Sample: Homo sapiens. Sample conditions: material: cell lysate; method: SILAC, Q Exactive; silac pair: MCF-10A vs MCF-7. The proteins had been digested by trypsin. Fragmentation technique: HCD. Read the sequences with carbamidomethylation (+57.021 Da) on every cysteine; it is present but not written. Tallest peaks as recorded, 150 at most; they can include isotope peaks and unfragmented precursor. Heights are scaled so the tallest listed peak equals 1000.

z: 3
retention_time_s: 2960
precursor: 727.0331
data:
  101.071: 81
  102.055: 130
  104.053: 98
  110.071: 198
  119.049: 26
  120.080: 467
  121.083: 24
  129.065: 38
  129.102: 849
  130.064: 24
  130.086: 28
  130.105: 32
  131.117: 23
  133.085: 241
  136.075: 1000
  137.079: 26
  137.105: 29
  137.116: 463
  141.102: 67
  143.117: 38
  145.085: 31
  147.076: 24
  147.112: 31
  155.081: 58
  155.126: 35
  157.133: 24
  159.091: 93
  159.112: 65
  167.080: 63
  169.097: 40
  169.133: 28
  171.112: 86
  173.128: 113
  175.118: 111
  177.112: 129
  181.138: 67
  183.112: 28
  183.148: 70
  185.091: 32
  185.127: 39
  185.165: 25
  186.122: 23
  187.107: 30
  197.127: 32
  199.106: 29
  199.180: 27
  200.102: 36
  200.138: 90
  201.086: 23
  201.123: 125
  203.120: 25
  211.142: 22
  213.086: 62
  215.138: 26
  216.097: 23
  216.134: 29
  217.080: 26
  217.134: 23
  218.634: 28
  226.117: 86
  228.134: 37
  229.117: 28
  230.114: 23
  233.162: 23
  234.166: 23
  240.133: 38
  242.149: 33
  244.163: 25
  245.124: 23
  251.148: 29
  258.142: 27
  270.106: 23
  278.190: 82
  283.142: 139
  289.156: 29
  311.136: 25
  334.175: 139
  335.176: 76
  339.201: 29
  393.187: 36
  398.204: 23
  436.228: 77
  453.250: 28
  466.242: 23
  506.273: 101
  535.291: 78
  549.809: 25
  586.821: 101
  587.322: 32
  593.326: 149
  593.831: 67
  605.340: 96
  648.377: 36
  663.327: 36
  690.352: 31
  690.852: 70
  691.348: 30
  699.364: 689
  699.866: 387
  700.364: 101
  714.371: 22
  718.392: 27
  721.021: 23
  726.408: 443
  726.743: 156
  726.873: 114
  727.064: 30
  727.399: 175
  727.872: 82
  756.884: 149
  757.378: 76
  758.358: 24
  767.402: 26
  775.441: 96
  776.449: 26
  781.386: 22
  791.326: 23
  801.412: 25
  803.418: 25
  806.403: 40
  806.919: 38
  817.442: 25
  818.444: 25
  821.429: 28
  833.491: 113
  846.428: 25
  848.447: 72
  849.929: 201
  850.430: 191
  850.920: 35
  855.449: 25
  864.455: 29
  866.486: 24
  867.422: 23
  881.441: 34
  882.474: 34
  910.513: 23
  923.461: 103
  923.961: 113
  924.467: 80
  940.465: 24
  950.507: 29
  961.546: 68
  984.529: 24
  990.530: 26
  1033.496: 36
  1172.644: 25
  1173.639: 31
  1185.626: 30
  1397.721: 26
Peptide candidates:
1) LGYFSVDPDSHQGKLVFNR [99%]
Molecular formula: C99H147N27O29
Mass error: -3.8 ppm
Matched intensity: 46%
Backbone bonds with an ion: 16 of 18
Species: Homo sapiens
Precursor neutral mass: 2178.077 Da
Fragment assignments:
101.071  Q immonium
110.071  H immonium
120.080  F immonium
121.083  F immonium M+1
136.075  Y immonium
137.079  Y immonium M+1
143.117  a2+
145.085  y2++
159.112  int. SV-CO
169.097  int. SV-H2O
171.112  b2+
175.118  y1+
185.091  int. DP-CO
186.122  int. GK
187.107  int. SV
213.086  int. DP
283.142  int. YF-CO
289.156  y2+
311.136  int. YF
334.175  b3+
436.228  y3+
535.291  y4+
549.809  y9++
593.326  y10++
593.831  y10++ M+1
648.377  y5+
690.352  y12-H2O++
690.852  y12-NH3++
691.348  y12-NH3++ M+1
699.364  y12++
699.866  y12++ M+1
700.364  y12++ M+2
721.021  p-H2O+++
756.884  y13++
806.403  y14++
833.491  y7+
849.929  y15++
850.430  y15++ M+1
923.461  y16++
923.961  y16++ M+1
924.467  y16++ M+2
961.546  y8+
1033.496  y18++
1185.626  y10+
1397.721  y12+